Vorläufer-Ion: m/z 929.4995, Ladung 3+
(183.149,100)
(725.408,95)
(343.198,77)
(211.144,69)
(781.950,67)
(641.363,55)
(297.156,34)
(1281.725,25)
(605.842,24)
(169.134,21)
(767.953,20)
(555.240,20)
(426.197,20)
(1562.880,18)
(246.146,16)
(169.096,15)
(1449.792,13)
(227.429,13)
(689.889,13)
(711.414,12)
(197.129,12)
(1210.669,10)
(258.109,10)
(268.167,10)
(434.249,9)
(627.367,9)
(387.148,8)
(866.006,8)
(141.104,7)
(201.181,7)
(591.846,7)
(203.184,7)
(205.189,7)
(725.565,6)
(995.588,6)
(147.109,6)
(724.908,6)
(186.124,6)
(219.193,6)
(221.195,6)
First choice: [iTRAQ8plex]-EK[iTRAQ8plex]ESQAPALPAQEEMPVPLGG
Probability correct: 0.99
Modifications: an iTRAQ 8-plex tag on the N-terminus and an iTRAQ 8-plex tag on K2; Molecular formula: C108[13C]14H200N30[15N]2O39S; Calculated monoisotopic mass: 2785.4782 Da; Explained intensity: 85%; Source protein: Apolipoprotein A-IV (APOA4, A0A452ED43); Observed mass: 2785.477 Da
Fragment annotation:
m/z 183.15: internal-LP-CO
m/z 725.41: b8^2
m/z 343.20: y4
m/z 211.14: internal-LP
m/z 781.95: b9^2
m/z 641.36: b6^2
m/z 297.16: internal-QAP
m/z 1281.73: b6
m/z 605.84: b5^2
m/z 169.13: internal-PV-CO
m/z 555.24: internal-PAQEE
m/z 426.20: internal-PAQE
m/z 1562.88: b9
m/z 246.15: y3
m/z 169.10: internal-AP
m/z 1449.79: b8
m/z 689.89: b7^2
m/z 197.13: internal-PV
m/z 1210.67: b5
m/z 258.11: internal-QE
m/z 434.25: b1
m/z 387.15: internal-QEE
m/z 866.01: b11^2
m/z 995.59: b3

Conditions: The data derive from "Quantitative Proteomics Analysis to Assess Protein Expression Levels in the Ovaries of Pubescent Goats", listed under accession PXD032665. organism=Capra hircus. Conditions of this sample: strain: Anhui white goat; material: ovary; itraq mix: prepubertal and pubertal ovaries. Proteolysis was carried out with trypsin. MS/MS acquired on Q Exactive HF.